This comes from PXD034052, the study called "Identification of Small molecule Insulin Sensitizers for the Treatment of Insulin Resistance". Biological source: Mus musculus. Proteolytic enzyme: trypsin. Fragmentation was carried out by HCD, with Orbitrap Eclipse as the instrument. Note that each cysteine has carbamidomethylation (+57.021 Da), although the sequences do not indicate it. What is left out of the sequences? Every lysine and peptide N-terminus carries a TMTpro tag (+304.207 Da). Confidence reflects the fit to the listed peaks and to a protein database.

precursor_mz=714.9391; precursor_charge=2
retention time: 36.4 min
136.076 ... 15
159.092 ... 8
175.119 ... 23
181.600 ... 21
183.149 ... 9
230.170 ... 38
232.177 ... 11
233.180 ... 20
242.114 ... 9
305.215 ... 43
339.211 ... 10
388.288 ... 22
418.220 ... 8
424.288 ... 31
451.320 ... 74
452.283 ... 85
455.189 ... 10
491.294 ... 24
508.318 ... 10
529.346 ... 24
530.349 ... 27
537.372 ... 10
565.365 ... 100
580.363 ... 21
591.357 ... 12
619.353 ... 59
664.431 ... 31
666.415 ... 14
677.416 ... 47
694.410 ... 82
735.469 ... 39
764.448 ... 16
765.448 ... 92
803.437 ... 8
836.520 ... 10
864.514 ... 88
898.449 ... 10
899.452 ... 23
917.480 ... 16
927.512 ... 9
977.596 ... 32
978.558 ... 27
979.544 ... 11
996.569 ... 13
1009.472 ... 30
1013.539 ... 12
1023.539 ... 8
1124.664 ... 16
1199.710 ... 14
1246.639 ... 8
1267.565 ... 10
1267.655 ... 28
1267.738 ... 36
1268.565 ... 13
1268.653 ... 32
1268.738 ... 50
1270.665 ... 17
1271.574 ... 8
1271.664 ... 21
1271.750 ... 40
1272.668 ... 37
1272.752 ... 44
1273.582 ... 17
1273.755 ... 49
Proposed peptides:
#1 FLEAVNK 95%
Precursor mass error: +0.2 ppm | Explained intensity: 43% | Bond coverage: 6 of 6 | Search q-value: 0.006 | Order not shown by the fragments: none
What each peak is: 565.365 is b2, 765.448 is b4, 864.514 is b5, 452.283 is b1, 694.410 is b3, 451.320 is y1, 305.215 is cleaved tag, 735.469 is y4, 977.596 is y6, 664.431 is y3, 424.288 is a1, 978.558 is b6, 666.415 is a3, 537.372 is a2, 836.520 is a5